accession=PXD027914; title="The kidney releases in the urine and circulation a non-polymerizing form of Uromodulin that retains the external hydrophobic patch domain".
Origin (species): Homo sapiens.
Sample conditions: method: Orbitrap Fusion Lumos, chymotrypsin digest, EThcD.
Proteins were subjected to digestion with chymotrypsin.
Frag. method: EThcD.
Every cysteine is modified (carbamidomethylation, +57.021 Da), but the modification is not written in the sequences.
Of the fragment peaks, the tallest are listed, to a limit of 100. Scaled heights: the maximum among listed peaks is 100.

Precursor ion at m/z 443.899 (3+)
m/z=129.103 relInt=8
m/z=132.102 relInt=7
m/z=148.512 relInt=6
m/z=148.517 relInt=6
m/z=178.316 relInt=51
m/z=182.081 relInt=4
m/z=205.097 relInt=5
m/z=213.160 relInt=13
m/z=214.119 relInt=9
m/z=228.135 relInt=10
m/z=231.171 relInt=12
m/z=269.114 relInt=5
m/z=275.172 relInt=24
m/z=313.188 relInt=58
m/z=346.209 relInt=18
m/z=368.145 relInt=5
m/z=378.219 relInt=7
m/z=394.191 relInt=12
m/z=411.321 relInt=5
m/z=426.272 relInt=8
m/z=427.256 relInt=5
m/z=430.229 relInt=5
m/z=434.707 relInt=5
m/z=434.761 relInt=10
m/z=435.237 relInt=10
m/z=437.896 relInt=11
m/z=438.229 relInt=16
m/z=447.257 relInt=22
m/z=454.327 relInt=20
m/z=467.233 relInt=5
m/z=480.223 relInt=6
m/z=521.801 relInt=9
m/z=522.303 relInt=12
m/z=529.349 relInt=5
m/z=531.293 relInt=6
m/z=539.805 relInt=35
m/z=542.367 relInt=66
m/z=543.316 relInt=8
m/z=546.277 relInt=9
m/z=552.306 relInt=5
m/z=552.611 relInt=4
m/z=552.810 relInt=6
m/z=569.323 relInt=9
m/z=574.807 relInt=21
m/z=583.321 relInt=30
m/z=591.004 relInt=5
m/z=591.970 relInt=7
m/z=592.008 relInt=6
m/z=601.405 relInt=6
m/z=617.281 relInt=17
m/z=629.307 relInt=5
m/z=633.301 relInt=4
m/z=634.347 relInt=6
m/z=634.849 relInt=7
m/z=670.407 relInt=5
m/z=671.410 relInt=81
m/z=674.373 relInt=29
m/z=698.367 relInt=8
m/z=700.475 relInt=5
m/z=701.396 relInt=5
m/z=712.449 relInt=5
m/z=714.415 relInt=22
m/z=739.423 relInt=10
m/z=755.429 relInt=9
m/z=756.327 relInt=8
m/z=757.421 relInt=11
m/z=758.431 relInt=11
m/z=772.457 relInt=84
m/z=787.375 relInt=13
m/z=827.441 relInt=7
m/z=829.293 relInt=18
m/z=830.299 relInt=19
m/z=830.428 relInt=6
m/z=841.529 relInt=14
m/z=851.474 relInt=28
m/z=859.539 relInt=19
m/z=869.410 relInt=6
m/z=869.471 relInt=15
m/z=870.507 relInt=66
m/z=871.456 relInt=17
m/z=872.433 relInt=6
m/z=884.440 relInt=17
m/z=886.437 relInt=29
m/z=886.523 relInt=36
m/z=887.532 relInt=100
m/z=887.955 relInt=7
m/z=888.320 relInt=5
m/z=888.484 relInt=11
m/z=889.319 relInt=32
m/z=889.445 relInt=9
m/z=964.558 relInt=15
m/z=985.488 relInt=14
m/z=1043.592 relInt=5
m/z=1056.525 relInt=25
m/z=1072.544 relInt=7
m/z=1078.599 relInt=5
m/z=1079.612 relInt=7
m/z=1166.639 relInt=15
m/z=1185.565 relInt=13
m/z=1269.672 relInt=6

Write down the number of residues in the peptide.
Residues: 12.

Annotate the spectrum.
y1 at 182.081 | y2 at 269.114 | c2 at 275.172 | c3 at 346.209 | z3+H at 368.145 | y7++ at 394.191 | b4 at 430.229 | p-H2O+++ at 437.896 | p-H2O+++ 13C at 438.229 | c4 at 447.257 | z4 at 480.223 | b10++ at 531.293 | c10++ at 539.805 | b5 at 543.316 | b11++ at 574.807 | c11++ at 583.321 | z5 at 617.281 | y5 at 633.301 | c7 at 714.415 | y7 at 787.375 | c8 at 851.474 | z8 at 884.440 | c9 at 964.558 | z9 at 985.488 | z10 at 1056.525 | y10 at 1072.544 | c10 at 1078.599 | z11 at 1185.565

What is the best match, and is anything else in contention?
KEATIPGHLNSY (confidence 99%)

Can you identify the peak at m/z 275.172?
m/z 275.172 is labelled c2, which refers to the first 2 residues (KE), charge 1+.